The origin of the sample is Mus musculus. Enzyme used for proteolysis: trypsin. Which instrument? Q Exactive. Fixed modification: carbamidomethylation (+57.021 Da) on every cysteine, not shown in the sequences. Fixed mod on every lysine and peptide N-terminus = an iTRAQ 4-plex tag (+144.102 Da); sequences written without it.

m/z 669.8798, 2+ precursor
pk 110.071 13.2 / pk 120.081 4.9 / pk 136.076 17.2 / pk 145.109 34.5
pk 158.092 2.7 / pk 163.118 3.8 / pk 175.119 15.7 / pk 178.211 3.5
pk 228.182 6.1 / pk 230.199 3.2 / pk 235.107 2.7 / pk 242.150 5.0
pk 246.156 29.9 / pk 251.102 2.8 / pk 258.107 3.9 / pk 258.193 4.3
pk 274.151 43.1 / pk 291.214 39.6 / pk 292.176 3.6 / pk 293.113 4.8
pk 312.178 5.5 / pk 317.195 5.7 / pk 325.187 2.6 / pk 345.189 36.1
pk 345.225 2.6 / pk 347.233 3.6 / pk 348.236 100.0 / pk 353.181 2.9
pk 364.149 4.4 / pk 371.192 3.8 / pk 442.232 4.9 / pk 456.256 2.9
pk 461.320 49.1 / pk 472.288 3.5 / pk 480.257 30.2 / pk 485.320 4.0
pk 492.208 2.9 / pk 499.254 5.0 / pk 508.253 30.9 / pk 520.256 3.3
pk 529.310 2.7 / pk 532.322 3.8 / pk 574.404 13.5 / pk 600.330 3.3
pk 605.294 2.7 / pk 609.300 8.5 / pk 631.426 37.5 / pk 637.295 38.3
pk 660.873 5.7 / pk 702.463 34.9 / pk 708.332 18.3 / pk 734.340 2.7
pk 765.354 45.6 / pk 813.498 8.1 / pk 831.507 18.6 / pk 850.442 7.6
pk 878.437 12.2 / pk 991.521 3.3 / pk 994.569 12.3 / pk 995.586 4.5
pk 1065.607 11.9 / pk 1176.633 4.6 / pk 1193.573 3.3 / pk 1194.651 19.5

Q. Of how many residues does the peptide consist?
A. 10 residues in total.

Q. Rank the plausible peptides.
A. EAYEAGLIGK - secure, 99%

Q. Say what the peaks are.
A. 291.214 [y1 +K], 348.236 [y2 +G], 461.320 [y3 +I], 574.404 [y4 +L], 631.426 [y5 +G], 702.463 [y6 +A], 831.507 [y7 +E], 994.569 [y8 +Y], 1065.607 [y9 +A], 274.151 [b1 +E], 345.189 [b2 +A], 508.253 [b3 +Y], 637.295 [b4 +E], 708.332 [b5 +A], 765.354 [b6 +G], 878.437 [b7 +L], 991.521 [b8 +I], 813.498 [y7-18], 246.156 [a1], 317.195 [a2], 480.257 [a3], 609.300 [a4], 850.442 [a7], 660.873 [precursor-18^2], 235.107 [int(AY)], 242.150 [int(AGL)], 258.107 [int(EAG)], 293.113 [int(YE)], 364.149 [int(AYE)], 371.192 [int(EAGL)], 136.076 [Y immonium], 145.109 [whole tag]

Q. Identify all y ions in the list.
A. y1, y2, y3, y4, y5, y6, y7, y8 and y9.